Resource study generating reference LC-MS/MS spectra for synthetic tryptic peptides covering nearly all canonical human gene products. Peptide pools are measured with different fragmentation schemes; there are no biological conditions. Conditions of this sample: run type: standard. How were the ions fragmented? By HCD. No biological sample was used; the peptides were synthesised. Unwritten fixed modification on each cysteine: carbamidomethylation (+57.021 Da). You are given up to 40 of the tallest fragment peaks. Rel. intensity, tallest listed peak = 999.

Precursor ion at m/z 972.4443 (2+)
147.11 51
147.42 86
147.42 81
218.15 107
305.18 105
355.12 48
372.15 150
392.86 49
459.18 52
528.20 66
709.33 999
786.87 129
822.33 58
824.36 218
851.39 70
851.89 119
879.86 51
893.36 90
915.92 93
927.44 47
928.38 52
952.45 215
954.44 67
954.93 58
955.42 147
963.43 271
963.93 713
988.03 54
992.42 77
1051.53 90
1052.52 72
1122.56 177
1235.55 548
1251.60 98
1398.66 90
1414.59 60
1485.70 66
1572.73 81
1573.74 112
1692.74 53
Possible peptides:
* NQESSFEAVKDPCFSAK (99%)
PTMs: only the fixed ones; Theoretical neutral mass: 1942.8731 Da; Mass error: +0.5 ppm; Bond coverage: 13 of 16; Observed mass: 1942.874 Da; Order not shown by the fragments: N1-Q2, P12-F14
Ion assignments: {"147.11": "y1", "218.15": "y2", "305.18": "y3", "709.33": "y6", "824.36": "y7", "952.45": "y8", "1051.53": "y9", "1122.56": "y10", "1251.60": "y11", "1398.66": "y12", "1485.70": "y13", "1572.73": "y14", "786.87": "y14++", "851.39": "y15++", "372.15": "b3", "459.18": "b4", "822.33": "b7", "893.36": "b8", "992.42": "b9", "1235.55": "b11", "355.12": "b3-NH3", "528.20": "b5-H2O", "963.43": "prec-H2O++", "963.93": "prec-NH3++", "851.89": "y15++ isotope", "1573.74": "y14 isotope"}